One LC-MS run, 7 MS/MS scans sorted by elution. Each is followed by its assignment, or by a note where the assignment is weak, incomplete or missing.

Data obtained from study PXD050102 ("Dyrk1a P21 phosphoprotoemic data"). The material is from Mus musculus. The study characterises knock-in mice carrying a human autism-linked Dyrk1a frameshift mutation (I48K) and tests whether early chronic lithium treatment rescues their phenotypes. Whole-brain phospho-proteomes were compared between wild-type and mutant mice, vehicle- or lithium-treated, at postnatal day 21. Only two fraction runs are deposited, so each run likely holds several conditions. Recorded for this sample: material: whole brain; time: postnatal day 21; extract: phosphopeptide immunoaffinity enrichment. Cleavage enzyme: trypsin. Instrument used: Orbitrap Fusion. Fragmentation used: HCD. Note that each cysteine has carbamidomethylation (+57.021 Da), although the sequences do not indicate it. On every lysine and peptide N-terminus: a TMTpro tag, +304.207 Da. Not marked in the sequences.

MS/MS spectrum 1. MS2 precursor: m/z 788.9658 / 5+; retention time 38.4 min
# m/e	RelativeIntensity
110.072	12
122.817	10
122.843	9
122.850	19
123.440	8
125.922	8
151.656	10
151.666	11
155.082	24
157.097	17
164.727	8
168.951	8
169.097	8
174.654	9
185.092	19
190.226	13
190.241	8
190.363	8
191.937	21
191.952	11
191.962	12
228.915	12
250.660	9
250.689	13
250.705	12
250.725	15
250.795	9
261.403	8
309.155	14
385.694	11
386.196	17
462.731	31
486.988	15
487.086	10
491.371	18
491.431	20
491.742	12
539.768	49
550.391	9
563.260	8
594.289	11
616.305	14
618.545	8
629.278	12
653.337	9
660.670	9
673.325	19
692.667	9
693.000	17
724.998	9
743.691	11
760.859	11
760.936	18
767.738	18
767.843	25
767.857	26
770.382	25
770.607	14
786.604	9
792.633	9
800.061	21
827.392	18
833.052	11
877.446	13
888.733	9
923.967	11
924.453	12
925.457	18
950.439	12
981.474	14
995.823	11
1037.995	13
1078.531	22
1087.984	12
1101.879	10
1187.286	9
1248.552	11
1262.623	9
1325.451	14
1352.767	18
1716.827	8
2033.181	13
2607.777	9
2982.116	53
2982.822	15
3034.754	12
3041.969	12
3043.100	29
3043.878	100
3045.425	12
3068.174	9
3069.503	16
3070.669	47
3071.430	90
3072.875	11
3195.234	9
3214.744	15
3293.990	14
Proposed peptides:
1. RDSDMAS(ph)HIQQPGGHGNPGPAPSPSPGPGPGPGASER, probability 0.45
2. RDSDMASHIQQPGGHGNPGPAPS(ph)PSPGPGPGPGASER, probability 0.30
3. RDS(ph)DMASHIQQPGGHGNPGPAPSPSPGPGPGPGASER, probability 0.10
4. RDSDMASHIQQPGGHGNPGPAPSPS(ph)PGPGPGPGASER, probability 0.10
Neutral mass: 3939.793 Da
Annotated peaks, assuming the first: 539.77 is y12^2+ | 462.73 is y10^2+ | 770.38 is y8 | 1078.53 is y12 | 673.33 is y7 | 827.39 is y9 | 693.00 is y23^3+ | 616.31 is y6 | 981.47 is y11 | 1038.00 is b17-H3PO4^2+ | 924.45 is y10 | 110.07 is immonium H | 385.69 is y8^2+ | 1262.62 is y14 | 725.00 is b17^3+

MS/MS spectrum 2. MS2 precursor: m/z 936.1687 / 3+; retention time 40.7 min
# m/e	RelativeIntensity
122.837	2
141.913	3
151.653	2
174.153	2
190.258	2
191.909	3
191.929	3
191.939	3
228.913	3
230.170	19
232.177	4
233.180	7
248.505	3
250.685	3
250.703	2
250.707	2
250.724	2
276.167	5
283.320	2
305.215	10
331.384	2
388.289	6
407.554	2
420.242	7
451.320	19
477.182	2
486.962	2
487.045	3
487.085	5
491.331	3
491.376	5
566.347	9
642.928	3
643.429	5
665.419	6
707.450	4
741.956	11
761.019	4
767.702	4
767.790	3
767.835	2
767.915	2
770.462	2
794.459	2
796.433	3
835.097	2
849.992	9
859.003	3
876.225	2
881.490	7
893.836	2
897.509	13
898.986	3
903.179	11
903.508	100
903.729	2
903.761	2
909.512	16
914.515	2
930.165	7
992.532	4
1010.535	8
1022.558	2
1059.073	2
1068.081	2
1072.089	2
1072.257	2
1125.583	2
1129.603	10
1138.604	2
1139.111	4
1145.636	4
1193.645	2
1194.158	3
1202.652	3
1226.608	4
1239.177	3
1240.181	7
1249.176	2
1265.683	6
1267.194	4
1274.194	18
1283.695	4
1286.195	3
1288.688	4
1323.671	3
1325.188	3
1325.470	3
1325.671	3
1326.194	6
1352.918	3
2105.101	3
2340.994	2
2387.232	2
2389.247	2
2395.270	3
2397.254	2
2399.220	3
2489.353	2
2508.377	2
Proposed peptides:
1. DKKES(ph)TDESEVDK, probability 0.99
Precursor error: +1.8 ppm
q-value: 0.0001
Neutral mass: 2805.484 Da
Annotated peaks: 903.51 is p-H3PO4^3+ | 451.32 is y1 | 741.96 is b5-H3PO4^2+ | 305.22 is cleaved tag | 1129.60 is b12-H3PO4^2+ | 849.99 is b7-H3PO4^2+ | 566.35 is y2 | 1010.54 is y6 | 881.49 is y5 | 930.17 is p-H2O^3+ | 420.24 is b1 | 665.42 is y3 | 643.43 is b3^2+ isotope | 1226.61 is y8 | 707.45 is b4^2+ | 992.53 is y6-H2O | 642.93 is b3^2+ | 898.99 is b7^2+ | 914.52 is b8-H3PO4^2+ | 794.46 is y4 | 1022.56 is b10-H3PO4^2+ | 1072.09 is b11-H3PO4^2+

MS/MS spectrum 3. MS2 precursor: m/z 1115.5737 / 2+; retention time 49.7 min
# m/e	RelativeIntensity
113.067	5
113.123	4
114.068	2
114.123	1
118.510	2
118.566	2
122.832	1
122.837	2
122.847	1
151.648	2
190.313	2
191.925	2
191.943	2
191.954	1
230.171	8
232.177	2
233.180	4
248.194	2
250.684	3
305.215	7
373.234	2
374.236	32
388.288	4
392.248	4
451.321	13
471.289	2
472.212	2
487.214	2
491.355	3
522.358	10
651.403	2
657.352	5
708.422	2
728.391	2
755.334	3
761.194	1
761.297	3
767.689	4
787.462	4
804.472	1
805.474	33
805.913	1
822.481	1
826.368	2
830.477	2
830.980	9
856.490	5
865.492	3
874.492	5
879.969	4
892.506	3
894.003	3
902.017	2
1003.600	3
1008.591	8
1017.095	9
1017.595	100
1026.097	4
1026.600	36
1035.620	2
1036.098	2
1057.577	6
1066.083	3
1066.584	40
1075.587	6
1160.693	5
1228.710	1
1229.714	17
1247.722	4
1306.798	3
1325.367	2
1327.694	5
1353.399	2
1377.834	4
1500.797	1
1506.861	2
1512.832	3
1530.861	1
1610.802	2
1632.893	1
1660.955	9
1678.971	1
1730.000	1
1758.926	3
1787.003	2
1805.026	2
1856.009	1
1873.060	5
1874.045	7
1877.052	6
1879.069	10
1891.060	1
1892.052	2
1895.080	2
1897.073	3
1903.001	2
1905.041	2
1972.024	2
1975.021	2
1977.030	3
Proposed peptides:
1. S(ph)PGEAKS(ph)PGEAK, probability 0.99
Precursor error: +2.8 ppm
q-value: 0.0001
Neutral mass: 2229.133 Da
Annotated peaks: 1066.58 is p-H3PO4^2+ | 805.47 is y5 | 451.32 is y1 | 522.36 is y2 | 1660.96 is y11-H3PO4 | 830.98 is y11-H3PO4^2+ | 305.22 is cleaved tag | 1327.69 is b7-H3PO4 | 657.35 is b4-H3PO4 | 1160.69 is b6-H3PO4 | 874.49 is y6-H3PO4 | 787.46 is y5-H2O | 879.97 is y11^2+ | 1377.83 is y8-H3PO4 | 755.33 is b4 | 1758.93 is y11 | 1306.80 is y7-H3PO4 | 728.39 is b5-H3PO4 | 651.40 is y3 | 1610.80 is b10-H3PO4 | 708.42 is y4 | 472.21 is b1 | 471.29 is b2-H3PO4 | 826.37 is b5 | 805.91 is b10-H3PO4^2+

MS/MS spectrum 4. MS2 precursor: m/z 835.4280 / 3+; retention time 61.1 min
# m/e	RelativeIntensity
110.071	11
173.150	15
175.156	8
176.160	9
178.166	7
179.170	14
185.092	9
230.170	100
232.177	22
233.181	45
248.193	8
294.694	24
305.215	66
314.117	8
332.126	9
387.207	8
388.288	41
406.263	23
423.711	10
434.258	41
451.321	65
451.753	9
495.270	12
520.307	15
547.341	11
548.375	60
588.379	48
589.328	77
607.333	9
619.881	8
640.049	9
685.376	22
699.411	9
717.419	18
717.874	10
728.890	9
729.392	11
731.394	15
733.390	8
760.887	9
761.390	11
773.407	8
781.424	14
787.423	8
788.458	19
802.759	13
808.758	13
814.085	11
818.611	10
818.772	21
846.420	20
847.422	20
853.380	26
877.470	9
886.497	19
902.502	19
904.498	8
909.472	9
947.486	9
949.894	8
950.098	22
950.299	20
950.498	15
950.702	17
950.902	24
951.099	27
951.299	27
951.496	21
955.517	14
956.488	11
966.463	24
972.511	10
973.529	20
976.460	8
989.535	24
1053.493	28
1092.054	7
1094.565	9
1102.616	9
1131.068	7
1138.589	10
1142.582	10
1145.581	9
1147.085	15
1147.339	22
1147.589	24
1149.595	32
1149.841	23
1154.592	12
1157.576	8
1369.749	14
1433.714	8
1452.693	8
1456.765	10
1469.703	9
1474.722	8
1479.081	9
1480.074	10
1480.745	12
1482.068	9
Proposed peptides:
1. TNS(ph)PSISPSM(ox)LSNAEHK, probability 0.90
Precursor error: +13.8 ppm
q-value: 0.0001
Neutral mass: 2503.262 Da
Annotated peaks: 589.33 is b3-H3PO4 | 305.22 is cleaved tag | 451.32 is y1 | 588.38 is y2 | 1053.49 is b7-H2O | 853.38 is b5-H2O | 989.54 is y6 | 294.69 is y2^2+ | 966.46 is b6-H2O | 406.26 is b1 | 973.53 is b7-H3PO4 | 788.46 is y4 | 886.50 is b6-H3PO4 | 902.50 is y5 | 717.42 is y3 | 520.31 is b2 | 802.76 is p-H3PO4^3+ | 495.27 is y6^2+ | 814.09 is p-CH4SO^3+ | 729.39 is y11-CH4SO^2+ isotope | 761.39 is y11^2+ isotope | 110.07 is immonium H | 1456.77 is y11-CH4SO | 972.51 is y6-NH3 | 728.89 is y11-CH4SO^2+ | 699.41 is y3-H2O | 1102.62 is y7 | 909.47 is y14^2+ | 760.89 is y11^2+ | 332.13 is int PSM(ox) | 451.75 is y5^2+ | 877.47 is y14-CH4SO^2+ | 773.41 is b5-H3PO4 | 314.12 is int PSM(ox)-H2O

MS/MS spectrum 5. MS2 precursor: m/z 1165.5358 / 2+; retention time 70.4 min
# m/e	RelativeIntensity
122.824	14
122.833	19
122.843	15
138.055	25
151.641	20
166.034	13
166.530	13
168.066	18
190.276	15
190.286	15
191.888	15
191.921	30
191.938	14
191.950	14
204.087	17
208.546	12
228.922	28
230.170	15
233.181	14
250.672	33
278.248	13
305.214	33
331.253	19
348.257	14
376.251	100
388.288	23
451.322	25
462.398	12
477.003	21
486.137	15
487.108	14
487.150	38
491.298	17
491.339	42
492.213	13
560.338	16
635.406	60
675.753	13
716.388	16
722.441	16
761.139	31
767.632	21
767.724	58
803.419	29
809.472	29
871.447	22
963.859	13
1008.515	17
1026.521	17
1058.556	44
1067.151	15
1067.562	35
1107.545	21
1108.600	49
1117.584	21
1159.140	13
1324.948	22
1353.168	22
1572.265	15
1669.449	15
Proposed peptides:
1. APSSSS(ph)PGS(ph)PMASSPSK, probability 0.50
2. APSSS(ph)SPGS(ph)PMASSPSK, probability 0.30
3. APSS(ph)SSPGS(ph)PMASSPSK, probability 0.15
Neutral mass: 2329.057 Da
Annotated peaks, assuming the first: 376.25 is b1 | 635.41 is y3 | 1108.60 is y8 | 305.21 is cleaved tag | 809.47 is y5 | 803.42 is b6-H3PO4 | 451.32 is y1 | 716.39 is b5-H2O | 722.44 is y4 | 560.34 is b3 | 348.26 is a1

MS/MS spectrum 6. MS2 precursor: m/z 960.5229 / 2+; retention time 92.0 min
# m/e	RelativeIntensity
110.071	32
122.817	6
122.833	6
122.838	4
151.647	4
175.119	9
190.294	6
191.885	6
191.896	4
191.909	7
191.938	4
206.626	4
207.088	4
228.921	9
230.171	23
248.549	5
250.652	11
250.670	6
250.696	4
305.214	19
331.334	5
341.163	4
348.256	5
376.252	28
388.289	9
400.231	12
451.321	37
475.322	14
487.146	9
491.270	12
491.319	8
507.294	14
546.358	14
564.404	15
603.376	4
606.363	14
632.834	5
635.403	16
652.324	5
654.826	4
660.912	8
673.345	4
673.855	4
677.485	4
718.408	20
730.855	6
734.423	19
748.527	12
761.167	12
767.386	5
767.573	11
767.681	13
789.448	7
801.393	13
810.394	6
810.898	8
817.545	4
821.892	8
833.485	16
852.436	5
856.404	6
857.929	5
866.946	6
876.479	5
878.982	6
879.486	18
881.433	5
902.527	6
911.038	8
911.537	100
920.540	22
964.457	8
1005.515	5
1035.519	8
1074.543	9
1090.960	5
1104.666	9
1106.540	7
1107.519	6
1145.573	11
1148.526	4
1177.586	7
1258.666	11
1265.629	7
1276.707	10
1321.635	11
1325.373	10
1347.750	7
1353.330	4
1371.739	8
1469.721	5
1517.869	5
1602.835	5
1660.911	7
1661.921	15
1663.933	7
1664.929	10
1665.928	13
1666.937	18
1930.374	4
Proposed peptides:
1. AVAGDASES(ph)ALLK, probability 0.99
Precursor error: +2.6 ppm
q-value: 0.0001
Neutral mass: 1919.031 Da
Annotated peaks: 911.54 is p-H3PO4^2+ | 451.32 is y1 | 376.25 is b1 | 718.41 is b5 | 305.21 is cleaved tag | 564.40 is y2 | 475.32 is b2 | 546.36 is b3 | 748.53 is y4 | 1258.67 is b11-H3PO4 | 1145.57 is b10-H3PO4 | 1276.71 is y10-H3PO4 | 1104.67 is y8-H3PO4 | 1074.54 is b9-H3PO4 | 1371.74 is b12-H3PO4 | 1347.75 is y11-H3PO4 | 789.45 is b6 | 1005.52 is b8 | 1469.72 is b12 | 876.48 is b7 | 348.26 is a1 | 817.55 is y5-H3PO4 | 603.38 is b4 | 677.49 is y3

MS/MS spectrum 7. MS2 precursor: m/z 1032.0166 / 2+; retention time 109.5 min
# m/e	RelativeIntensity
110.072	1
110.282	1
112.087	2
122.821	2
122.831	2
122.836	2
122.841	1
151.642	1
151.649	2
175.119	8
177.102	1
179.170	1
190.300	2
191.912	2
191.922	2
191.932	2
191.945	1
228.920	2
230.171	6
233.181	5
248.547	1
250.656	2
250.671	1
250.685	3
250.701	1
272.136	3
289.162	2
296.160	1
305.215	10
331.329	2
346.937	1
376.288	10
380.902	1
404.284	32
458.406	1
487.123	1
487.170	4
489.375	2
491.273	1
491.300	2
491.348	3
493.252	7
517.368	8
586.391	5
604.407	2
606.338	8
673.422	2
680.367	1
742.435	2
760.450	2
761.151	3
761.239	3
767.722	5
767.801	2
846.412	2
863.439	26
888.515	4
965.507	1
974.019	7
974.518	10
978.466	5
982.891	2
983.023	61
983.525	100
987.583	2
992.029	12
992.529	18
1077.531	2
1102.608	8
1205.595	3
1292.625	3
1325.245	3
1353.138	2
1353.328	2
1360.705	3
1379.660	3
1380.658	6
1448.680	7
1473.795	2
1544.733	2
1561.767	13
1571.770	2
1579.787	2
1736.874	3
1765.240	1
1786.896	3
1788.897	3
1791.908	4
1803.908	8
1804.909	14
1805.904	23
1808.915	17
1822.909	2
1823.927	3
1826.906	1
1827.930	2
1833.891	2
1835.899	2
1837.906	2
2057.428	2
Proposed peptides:
1. VIS(ph)SSQVDQEIGFNR, probability 0.85
2. VISS(ph)SQVDQEIGFNR, probability 0.15
Precursor error: +6.3 ppm
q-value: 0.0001
Neutral mass: 2062.019 Da
Annotated peaks, assuming the first: 983.53 is p-H3PO4^2+ isotope | 983.02 is p-H3PO4^2+ | 404.28 is b1 | 863.44 is y7 | 1561.77 is y14-H3PO4 | 376.29 is a1 | 305.22 is cleaved tag | 517.37 is b2 | 606.34 is y5 | 1102.61 is b8-H3PO4 | 175.12 is y1 | 493.25 is y4 | 1448.68 is y13-H3PO4 | 586.39 is b3-H3PO4 | 978.47 is y8 | 888.52 is b6-H3PO4 | 1292.63 is y11 | 272.14 is y2-NH3 | 1205.60 is y10 | 1379.66 is y12 | 846.41 is y7-NH3 | 673.42 is b4-H3PO4 | 1077.53 is y9 | 289.16 is y2 | 112.09 is immonium R-NH3 | 987.58 is b7-H3PO4 | 489.38 is a2 | 760.45 is b5-H3PO4